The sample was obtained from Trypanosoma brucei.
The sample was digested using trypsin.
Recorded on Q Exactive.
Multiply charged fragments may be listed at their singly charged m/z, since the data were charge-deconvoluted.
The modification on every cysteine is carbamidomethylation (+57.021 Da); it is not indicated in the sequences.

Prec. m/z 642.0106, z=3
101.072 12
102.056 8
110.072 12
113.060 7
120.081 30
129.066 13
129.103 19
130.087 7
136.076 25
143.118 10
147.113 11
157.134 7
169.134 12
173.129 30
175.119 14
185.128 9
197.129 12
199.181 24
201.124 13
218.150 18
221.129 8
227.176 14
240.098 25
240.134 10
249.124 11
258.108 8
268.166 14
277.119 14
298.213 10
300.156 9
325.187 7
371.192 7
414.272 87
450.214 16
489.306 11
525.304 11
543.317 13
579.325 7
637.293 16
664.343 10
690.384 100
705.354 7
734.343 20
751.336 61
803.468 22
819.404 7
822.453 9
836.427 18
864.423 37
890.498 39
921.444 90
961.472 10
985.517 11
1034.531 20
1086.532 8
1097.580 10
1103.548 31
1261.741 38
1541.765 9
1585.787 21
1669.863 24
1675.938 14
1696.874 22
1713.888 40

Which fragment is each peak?
| m/z | ion |
|---|---|
| 147.113 | y1 +K |
| 218.150 | y2 +A |
| 414.272 | y4 +PV |
| 543.317 | y5 +E |
| 690.384 | y6 +F |
| 803.468 | y7 +I |
| 890.498 | y8 +S |
| 258.108 | b2 +(+42.01)-SQ |
| 371.192 | b3 +L |
| 637.293 | b5 +EH |
| 751.336 | b6 +N |
| 864.423 | b7 +I |
| 921.444 | b8 +G |
| 1034.531 | b9 +L |
| 129.103 | y1-H2O |
| 130.087 | y1-NH3 |
| 201.124 | y2-NH3 |
| 525.304 | y5-H2O |
| 240.098 | b2-H2O |
| 1103.548 | b10-H2O |
| 102.056 | a1 |
| 836.427 | a7 |
| 169.134 | internal PV-CO |
| 197.129 | internal PV |
| 249.124 | internal FE-CO |
| 268.166 | internal PVA |
| 277.119 | internal FE |
| 101.072 | immonium Q |
| 110.072 | immonium H |
| 120.081 | immonium F |

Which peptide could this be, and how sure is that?
(+42.01)-SQLEHNIGLSIFEPVAK
Est. probability: 0.99
Also possible: none in contention

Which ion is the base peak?
Ion: y6. m/z: 690.384. Corresponds to the last 6 residues (FEPVAK), charge 1+.